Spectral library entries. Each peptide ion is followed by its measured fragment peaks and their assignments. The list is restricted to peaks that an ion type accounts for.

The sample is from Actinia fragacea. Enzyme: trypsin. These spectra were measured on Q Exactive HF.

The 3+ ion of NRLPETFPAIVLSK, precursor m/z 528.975
102.0549 9 immonium E
120.0807 100 immonium F
129.1020 34 y1-H2O
130.0860 26 y1-NH3
147.1124 41 y1
234.1442 8 y2
347.2273 10 y3
364.2375 30 y7++
446.2951 9 y4
559.3791 14 y5
610.3287 24 b5
630.4163 19 y6
683.3773 7 a6
693.3660 31 b6-H2O
711.3758 39 b6
727.4677 56 y7
830.4452 18 a7
858.4451 18 b7
Confidence: 98%